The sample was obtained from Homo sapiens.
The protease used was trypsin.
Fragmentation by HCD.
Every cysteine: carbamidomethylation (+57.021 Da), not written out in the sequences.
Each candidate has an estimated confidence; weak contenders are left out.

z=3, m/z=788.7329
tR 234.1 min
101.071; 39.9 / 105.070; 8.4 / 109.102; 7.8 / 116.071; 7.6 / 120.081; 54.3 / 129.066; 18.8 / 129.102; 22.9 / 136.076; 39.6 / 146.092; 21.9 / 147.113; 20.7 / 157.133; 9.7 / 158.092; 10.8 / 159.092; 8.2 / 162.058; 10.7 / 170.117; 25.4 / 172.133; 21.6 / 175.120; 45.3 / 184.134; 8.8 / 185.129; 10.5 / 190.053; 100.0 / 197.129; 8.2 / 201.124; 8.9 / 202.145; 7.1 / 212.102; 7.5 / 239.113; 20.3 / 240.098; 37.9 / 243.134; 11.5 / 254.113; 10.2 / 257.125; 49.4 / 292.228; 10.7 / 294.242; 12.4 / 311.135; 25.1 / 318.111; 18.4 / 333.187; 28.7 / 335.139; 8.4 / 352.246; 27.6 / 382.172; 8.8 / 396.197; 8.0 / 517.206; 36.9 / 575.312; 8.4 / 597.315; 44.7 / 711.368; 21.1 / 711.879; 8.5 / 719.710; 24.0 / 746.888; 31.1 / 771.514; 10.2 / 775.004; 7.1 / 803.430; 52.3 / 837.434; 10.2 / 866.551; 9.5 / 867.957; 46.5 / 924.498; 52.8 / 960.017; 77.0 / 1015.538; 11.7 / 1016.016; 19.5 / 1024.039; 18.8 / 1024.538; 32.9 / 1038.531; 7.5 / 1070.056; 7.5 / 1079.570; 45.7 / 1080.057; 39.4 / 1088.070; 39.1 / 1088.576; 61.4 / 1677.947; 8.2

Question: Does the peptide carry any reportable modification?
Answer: Yes, this peptide carries acetylation on the N-terminus and oxidation on M1.

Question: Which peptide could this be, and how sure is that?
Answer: [+42.0106]-M[+15.9949]QQALELALDRAEYVIESAR
Assignment confidence: high, 99%

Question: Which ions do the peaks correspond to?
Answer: 175.120 -> y1, 333.187 -> y3, 575.312 -> y5, 597.315 -> y10²⁺, 711.368 -> y12²⁺, 746.888 -> y13²⁺, 803.430 -> y14²⁺, 867.957 -> y15²⁺, 924.498 -> y16²⁺, 960.017 -> y17²⁺, 1024.039 -> y18²⁺, 1088.070 -> y19²⁺, 190.053 -> b1, 318.111 -> b2, 517.206 -> b4, 158.092 -> y1-NH3, 1015.538 -> y18-NH3²⁺, 254.113 -> b2-CH4SO, 382.172 -> b3-CH4SO, 1038.531 -> b9-H2O, 162.058 -> a1, 157.133 -> internal AL-CO, 185.129 -> internal AL, 243.134 -> internal LE, 257.125 -> internal QQ, 101.071 -> imm(Q), 136.076 -> imm(Y), 1024.538 -> y18²⁺+i, 1088.576 -> y19²⁺+i

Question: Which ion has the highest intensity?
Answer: The annotation at m/z 190.053 is b1, which stands for the first residue (M), charge 1+.

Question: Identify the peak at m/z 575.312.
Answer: Assignment for m/z 575.312: y5, i.e. the last 5 residues (IESAR), charge 1+.

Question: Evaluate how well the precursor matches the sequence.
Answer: The theoretical value, m/z 788.7336, yields a relative error of -0.9 ppm.